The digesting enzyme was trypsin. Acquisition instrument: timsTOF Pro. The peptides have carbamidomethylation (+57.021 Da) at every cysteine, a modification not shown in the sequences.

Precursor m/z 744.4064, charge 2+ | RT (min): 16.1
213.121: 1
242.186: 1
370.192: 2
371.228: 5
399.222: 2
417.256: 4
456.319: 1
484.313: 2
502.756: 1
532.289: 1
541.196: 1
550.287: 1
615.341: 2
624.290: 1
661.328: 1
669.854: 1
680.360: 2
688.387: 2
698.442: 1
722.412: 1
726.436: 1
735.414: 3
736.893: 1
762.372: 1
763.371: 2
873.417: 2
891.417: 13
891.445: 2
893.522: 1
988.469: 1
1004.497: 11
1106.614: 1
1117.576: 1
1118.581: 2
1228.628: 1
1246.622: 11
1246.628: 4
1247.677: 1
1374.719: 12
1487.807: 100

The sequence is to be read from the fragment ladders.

The 2+ precursor ion, m/z 744.4064, has neutral mass 1486.798 Da.

y ladder, starting at 19.018 for water plus a proton, read from the C-terminus:
y(n) 417.256: +398.238 = a stretch of undetermined residues
y(n) 532.289: +115.033 = D
y(n) 661.328: +129.039 = E
y(n) 762.372: +101.044 = T
y(n) 891.417: +129.045 = E
y(n) 1004.497: +113.080 = L/I
y(n) 1117.576: +113.079 = L/I
y(n) 1246.628: +129.052 = E
y(n) 1374.719: +128.091 = K
Gap from the last y ion to MH+: 113.09 = L/I

For the b series, read from the N-terminus and start from a proton (1.007):
b2 242.186: +241.179 = a gap (could be K + L/I, in either order)
b3 371.228: +129.042 = E
b4 484.313: +113.085 = L/I
b6 726.436: +242.123 = a gap (could be E + L/I, or K + N, in either order)

Sequence with mass gaps: LKELLETED[398.238]. Each L may be isoleucine.

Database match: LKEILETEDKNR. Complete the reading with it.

398.238 Da is KNR, whose residues add up to 398.239.
Its calculated mass is 1486.799 Da, and the precursor gives 1486.798.

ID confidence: 99%
Ion assignments: 417.256 is y3, 532.289 is y4, 661.328 is y5, 762.372 is y6, 891.417 is y7, 1004.497 is y8, 502.756 is y8²⁺, 1117.576 is y9, 1246.628 is y10, 1374.719 is y11, 242.186 is b2, 371.228 is b3, 484.313 is b4, 726.436 is b6, 550.287 is y9-H2O²⁺, 1228.628 is y10-H2O, 456.319 is a4, 698.442 is a6, 1487.807 is precursor